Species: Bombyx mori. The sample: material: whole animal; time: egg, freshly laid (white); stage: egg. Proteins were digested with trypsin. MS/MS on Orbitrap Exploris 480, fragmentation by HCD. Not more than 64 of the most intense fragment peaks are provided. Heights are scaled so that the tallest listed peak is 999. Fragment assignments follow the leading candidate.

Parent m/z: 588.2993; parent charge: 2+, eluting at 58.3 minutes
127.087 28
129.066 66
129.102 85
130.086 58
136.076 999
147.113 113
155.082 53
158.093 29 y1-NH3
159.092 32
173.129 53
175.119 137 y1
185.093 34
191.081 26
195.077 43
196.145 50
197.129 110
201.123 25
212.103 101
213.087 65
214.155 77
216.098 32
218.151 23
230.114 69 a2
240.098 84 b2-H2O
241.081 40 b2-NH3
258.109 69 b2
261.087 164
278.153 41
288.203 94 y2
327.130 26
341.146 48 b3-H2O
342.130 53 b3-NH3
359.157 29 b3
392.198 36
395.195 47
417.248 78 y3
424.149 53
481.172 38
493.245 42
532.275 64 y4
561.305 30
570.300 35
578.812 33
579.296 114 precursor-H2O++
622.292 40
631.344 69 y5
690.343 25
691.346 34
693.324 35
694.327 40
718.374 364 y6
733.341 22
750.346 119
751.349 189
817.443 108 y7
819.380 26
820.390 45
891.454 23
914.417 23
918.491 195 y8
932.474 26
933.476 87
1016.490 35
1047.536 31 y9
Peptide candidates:
1. QETVSVDELR [99%]
Mods: none; Theoretical neutral mass: 1174.5830 Da; Precursor mass error: +0.9 ppm; Bond coverage: 9 of 9; Precursor neutral mass: 1174.584 Da